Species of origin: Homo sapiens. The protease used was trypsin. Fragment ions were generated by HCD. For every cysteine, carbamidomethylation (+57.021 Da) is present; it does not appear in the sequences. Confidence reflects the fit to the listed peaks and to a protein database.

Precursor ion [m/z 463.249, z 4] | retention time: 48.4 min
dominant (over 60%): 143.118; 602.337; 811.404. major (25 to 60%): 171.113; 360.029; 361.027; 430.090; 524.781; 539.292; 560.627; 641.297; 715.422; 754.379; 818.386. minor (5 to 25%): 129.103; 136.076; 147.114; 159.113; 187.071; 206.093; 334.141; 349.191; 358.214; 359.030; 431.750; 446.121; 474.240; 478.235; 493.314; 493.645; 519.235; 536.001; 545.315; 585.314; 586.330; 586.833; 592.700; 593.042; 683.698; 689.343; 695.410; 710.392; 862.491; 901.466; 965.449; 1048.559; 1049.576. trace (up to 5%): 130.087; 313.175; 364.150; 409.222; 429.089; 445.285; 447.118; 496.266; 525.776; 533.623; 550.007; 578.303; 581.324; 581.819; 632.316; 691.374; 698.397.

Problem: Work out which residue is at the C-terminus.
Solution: K, that is, lysine.

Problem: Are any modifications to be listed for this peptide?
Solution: Yes, as follows: oxidation on M6.

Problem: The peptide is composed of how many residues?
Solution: Its length is 16 residues.

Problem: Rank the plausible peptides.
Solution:
1) GLSRQM(ox)IGEFLGNRQK (prob. 0.99)

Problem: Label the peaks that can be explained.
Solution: 129.103 [y1-H2O], 130.087 [y1-NH3], 143.118 [a2], 147.114 [y1], 171.113 [b2], 187.071 [internal GE], 334.141 [internal GEF], 358.214 [y6++], 431.750 [y7++], 496.266 [y8++], 519.235 [internal SRQM(ox)], 524.781 [y9++], 545.315 [y4], 560.627 [y14+++], 581.324 [y10++], 585.314 [y5-NH3], 602.337 [y5], 689.343 [b6], 698.397 [y6-NH3], 715.422 [y6], 862.491 [y7], 1048.559 [y9]

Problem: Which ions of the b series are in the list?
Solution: b2 and b6.

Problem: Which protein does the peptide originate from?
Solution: IQ motif and SEC7 domain-containing protein 2 (IQSEC2, Q5JU85), residues 797 to 812 (not unique: other genes encoding it, 1).

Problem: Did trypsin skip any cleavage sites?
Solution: Total missed: 2 (after R4 and R14).